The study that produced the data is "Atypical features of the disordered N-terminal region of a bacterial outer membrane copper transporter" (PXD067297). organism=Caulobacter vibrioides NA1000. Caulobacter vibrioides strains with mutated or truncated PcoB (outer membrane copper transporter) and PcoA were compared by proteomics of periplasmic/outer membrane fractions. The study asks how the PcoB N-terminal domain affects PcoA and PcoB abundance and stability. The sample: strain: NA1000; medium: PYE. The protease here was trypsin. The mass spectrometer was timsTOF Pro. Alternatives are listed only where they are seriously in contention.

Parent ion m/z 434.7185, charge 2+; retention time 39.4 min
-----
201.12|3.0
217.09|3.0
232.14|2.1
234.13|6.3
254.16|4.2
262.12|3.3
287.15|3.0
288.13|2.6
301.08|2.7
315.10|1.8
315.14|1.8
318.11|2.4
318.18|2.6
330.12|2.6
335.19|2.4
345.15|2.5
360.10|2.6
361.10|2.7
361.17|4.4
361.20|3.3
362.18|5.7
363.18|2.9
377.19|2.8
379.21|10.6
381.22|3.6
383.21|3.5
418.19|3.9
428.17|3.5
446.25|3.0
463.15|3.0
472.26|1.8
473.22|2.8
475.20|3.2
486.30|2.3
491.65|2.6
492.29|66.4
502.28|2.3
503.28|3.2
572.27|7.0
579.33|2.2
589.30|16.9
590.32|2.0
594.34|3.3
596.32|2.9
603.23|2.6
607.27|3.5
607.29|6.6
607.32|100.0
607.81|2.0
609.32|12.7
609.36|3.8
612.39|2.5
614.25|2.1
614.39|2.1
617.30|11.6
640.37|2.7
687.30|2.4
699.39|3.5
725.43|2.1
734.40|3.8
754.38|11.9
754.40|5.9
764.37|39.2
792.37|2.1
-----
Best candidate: NFDLFGR 99%
PTMs: none | Chemical formula: C40H57N11O11 | Mass error: -1.7 ppm | Explained intensity: 45% | Bond coverage: 5 of 6 | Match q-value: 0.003 | Taxon: Caulobacter vibrioides | Neutral mass: 867.422 Da | Residues the ladder does not order: G6-R7
Ions assigned: 232.14 y2, 361.20 y3-H2O, 362.18 y3-NH3, 379.21 y3, 492.29 y4, 607.32 y5, 754.38 y6